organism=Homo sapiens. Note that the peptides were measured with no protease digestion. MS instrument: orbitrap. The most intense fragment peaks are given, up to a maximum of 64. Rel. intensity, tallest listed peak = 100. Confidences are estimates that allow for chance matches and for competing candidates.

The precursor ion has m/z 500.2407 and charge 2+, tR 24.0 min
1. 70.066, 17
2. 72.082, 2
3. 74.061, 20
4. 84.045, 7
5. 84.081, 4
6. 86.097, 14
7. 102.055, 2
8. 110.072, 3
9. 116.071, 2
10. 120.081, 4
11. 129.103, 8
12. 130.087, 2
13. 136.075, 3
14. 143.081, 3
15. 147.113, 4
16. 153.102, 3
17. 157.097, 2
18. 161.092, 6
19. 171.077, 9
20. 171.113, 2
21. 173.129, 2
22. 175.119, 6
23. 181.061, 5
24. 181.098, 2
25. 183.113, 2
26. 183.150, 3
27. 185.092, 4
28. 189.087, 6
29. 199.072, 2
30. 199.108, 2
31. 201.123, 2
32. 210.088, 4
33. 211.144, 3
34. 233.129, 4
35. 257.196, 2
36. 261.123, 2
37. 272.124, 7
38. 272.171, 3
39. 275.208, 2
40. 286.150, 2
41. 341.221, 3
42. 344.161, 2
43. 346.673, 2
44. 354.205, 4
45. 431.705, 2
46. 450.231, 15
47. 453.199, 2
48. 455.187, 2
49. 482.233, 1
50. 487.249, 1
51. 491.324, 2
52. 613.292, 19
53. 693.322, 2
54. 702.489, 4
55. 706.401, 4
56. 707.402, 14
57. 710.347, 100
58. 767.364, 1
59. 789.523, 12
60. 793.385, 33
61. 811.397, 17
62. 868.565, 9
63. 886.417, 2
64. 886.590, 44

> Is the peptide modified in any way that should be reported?
No, none.

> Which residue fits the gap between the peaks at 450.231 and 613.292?
A difference of 163.061 is observed; it matches tyrosine (Y), residue mass 163.063.

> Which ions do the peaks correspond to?
175.119,y1
450.231,y4
613.292,y5
710.347,y6
811.397,y7
189.087,b2
693.322,y6-NH3
346.673,y6-H2O^2+
793.385,y7-H2O
171.077,b2-H2O
272.124,b3-H2O
74.061,a1
161.092,a2
171.113,internal TP-CO
181.098,internal TP-H2O
199.108,internal TP
233.129,internal PY-CO
261.123,internal PY
70.066,imm(P)
136.075,imm(Y)

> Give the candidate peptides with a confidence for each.
* TSTPYSTSR: firm

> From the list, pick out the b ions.
b2.

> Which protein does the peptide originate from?
Hamartin (TSC1, Q92574), residues 308 to 316.

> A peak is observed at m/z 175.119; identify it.
m/z 175.119 is due to y1, that is, the last residue (R), charge 1+.

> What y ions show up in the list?
y1, y4, y5, y6 and y7.